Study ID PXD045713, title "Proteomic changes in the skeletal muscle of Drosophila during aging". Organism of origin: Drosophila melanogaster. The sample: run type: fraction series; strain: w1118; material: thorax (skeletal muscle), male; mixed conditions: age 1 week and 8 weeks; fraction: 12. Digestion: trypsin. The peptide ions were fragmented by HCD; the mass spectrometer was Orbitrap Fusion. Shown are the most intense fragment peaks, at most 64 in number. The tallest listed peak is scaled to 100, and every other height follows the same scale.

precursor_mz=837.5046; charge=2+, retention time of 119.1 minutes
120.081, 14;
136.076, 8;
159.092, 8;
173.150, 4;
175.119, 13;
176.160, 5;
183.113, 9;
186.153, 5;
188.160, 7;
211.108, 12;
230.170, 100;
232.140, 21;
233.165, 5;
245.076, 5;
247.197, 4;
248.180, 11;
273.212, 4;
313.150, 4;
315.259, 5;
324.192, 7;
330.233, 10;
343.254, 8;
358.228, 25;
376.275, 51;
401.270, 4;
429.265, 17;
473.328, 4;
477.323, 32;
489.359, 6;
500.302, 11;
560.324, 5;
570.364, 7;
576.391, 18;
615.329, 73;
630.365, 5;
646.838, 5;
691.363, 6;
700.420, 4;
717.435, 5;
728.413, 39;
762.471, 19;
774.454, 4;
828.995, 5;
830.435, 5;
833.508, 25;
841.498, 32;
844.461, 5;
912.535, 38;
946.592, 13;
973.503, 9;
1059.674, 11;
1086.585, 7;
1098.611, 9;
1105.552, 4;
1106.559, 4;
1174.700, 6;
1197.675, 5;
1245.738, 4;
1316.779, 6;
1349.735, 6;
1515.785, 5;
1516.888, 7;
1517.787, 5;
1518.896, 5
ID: (+229.16)-QAADIIAWVTK(+229.16)
ID confidence: 99%
Modified residues: a TMT 6/10/11-plex tag on the N-terminus and a TMT 6/10/11-plex tag on K11; Chemical formula: C72[13C]8H130N16[15N]2O20; Theoretical neutral mass: 1672.9918 Da; Share of listed intensity explained: 69%; Bonds covered: 10 of 10; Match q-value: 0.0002; Protein match: Protein disulfide-isomerase (Pdi, P54399); Taxon: Drosophila melanogaster; Measured neutral mass: 1672.995 Da
Annotation: intact tag (230.170) | b4 (615.329) | y1 (376.275) | b5 (728.413) | b7 (912.535) | y2 (477.323) | b6 (841.498) | b1 (358.228) | y5 (833.508) | y4 (762.471) | y3 (576.391) | b2 (429.265) | y6 (946.592) | y7 (1059.674) | b3 (500.302) | a1 (330.233) | b8 (1098.611) | immonium W (159.092) | y10 (1316.779) | y8 (1174.700) | b9 (1197.675) | precursor-NH3 2+ (828.995) | y9 (1245.738) | a2 (401.270) | a5 (700.420)